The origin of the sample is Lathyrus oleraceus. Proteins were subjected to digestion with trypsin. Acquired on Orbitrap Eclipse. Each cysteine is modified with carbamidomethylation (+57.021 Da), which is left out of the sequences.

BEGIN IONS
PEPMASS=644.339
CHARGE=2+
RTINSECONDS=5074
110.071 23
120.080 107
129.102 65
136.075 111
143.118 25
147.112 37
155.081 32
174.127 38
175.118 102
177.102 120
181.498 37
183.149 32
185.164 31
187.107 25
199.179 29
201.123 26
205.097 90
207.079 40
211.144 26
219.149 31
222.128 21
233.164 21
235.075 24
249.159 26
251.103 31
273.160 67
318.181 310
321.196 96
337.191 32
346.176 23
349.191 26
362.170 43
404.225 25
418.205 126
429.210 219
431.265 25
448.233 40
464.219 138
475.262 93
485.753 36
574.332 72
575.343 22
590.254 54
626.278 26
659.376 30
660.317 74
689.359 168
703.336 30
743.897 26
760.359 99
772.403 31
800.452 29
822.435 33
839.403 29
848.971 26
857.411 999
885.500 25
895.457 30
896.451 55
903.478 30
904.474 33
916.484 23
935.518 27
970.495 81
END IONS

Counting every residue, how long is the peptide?
Length: 13 residues.

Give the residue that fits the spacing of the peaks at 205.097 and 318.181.
The separation is 113.084, consistent with leucine or isoleucine (L/I) at residue mass 113.084.

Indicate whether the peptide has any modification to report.
No.

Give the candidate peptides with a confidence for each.
  GFIIPGLGDAGDR [almost certain]

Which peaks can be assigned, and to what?
Imm-F 120.08
int. PG 155.08
y1 175.12
a2 177.10
int. IP-28 183.15
b2 205.10
int. IP 211.14
b3 318.18
y4 418.21
y9^2+ 429.21
b4 431.27
y10^2+ 485.75
y6 590.25
y7 703.34
y8 760.36
y9-18 839.40
y9 857.41
y10 970.50

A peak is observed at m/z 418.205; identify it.
m/z 418.205 is y4: the last 4 residues (AGDR), charge 1+.